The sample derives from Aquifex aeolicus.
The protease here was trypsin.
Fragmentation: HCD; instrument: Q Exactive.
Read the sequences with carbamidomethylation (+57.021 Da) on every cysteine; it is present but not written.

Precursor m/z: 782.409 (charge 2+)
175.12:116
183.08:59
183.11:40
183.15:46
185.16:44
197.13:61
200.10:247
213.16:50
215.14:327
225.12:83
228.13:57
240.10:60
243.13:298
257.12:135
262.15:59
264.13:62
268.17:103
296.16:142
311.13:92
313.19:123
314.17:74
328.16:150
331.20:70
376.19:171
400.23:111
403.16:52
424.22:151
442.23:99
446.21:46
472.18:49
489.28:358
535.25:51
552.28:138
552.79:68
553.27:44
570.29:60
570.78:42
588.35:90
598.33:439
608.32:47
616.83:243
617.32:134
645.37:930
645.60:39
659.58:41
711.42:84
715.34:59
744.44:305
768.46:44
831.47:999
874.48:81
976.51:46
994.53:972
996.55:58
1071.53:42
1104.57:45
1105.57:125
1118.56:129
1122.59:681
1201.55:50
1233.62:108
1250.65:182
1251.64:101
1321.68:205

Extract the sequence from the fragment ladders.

A neutral mass of 1562.803 Da follows from the precursor at m/z 782.409 with charge 2+.

Take water plus a proton (19.018) as the start and read the y series from the C-terminus:
y1 175.12: +156.10 = R
y2 262.15: +87.03 = S
y3 376.19: +114.04 = N
y4 489.28: +113.09 = L/I
y5 588.35: +99.07 = V
y6 645.37: +57.02 = G
y7 744.44: +99.07 = V
y8 831.47: +87.03 = S
y9 994.53: +163.06 = Y
y10 1122.59: +128.06 = Q
y11 1250.65: +128.06 = Q
y12 1321.68: +71.03 = A
End of the y ladder to MH+: 242.13 = perhaps E + L/I, or K + N (order unknown)

b ladder from the N-terminus, baseline proton = 1.007:
b2 243.13: +242.12 = perhaps E + L/I, or K + N (order unknown)
b3 314.17: +71.04 = A
b4 442.23: +128.06 = Q
b5 570.29: +128.06 = Q

Partial sequence: <242.12>AQQYSVGVLNSR. L stands for leucine or isoleucine, which have the same mass.

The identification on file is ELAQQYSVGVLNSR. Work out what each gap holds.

- EL: calculated 242.127, observed 242.12
Calculated mass 1562.805 Da; observed 1562.803 Da.

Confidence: high
Ions assigned: [(175.12, "y1"), (262.15, "y2"), (376.19, "y3"), (489.28, "y4"), (588.35, "y5"), (645.37, "y6"), (744.44, "y7"), (831.47, "y8"), (994.53, "y9"), (1122.59, "y10"), (1250.65, "y11"), (1321.68, "y12"), (243.13, "b2"), (314.17, "b3"), (442.23, "b4"), (570.29, "b5"), (976.51, "y9-18"), (1104.57, "y10-18"), (1105.57, "y10-17"), (552.79, "y10-18^2+"), (1233.62, "y11-17"), (616.83, "y11-18^2+"), (617.32, "y11-17^2+"), (225.12, "b2-18"), (296.16, "b3-18"), (424.22, "b4-18"), (552.28, "b5-18"), (553.27, "b5-17"), (715.34, "b6-18"), (215.14, "a2"), (185.16, "int VL-28"), (200.10, "int AQ"), (213.16, "int VL"), (228.13, "int LN"), (257.12, "int QQ"), (313.19, "int LAQ"), (328.16, "int AQQ")]